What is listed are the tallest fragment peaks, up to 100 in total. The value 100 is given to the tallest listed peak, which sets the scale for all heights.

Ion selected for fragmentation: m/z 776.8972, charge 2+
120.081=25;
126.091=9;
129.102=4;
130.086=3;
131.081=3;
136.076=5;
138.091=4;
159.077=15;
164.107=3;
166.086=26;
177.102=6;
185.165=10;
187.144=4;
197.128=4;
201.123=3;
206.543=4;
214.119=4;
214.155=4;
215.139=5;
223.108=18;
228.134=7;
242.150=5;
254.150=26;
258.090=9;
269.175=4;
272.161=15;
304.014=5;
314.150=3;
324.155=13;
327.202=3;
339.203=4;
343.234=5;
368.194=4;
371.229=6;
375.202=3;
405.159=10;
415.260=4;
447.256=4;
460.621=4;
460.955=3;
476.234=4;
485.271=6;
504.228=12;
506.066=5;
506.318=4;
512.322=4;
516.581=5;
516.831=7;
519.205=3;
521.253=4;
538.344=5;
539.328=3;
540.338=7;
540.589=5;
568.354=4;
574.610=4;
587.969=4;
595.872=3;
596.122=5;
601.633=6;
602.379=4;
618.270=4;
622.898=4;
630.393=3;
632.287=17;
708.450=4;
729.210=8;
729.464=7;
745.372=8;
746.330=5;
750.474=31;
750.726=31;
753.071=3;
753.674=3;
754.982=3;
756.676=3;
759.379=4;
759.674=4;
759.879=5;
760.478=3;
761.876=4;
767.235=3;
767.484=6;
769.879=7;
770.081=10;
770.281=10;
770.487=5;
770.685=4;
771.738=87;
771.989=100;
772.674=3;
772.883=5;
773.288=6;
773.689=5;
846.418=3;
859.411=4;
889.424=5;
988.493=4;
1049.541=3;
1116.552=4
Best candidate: ASLVNPC(cam)FVQITGF (prob. 0.99)
PTMs: carbamidomethylation on C7
Molecular formula: C71H109N17O20S
Precursor error: +2.8 ppm
Bonds covered: 10 of 13
Protein: NACHT, LRR and PYD domains-containing protein 13 (NLRP13, Q86W25)
Organism: Homo sapiens
Termini: one end was not made by the enzyme
Ion assignments:
| m/z | ion |
|---|---|
| 120.081 | imm. F |
| 131.081 | a2 |
| 159.077 | b2 |
| 166.086 | y1 |
| 223.108 | y2 |
| 254.150 | b3-H2O |
| 272.161 | b3 |
| 324.155 | y3 |
| 327.202 | int LVN |
| 343.234 | a4 |
| 371.229 | b4 |
| 375.202 | int FVQ |
| 405.159 | int PC(cam)F |
| 485.271 | b5 |
| 504.228 | int PC(cam)FV |
| 519.205 | int NPC(cam)F |
| 632.287 | int PC(cam)FVQ |
| 745.372 | int PC(cam)FVQI |
| 889.424 | b8 |
| 988.493 | b9 |
| 1116.552 | b10 |

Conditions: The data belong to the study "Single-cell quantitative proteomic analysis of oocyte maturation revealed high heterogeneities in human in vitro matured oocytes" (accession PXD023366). This one is from Homo sapiens. Recorded for this sample: material: oocyte (single cell); time: metaphase II; treatment: in vitro maturation. The protein sample was treated with trypsin for digestion. The fragmentation method was HCD, and the measurements were made on Q Exactive HF.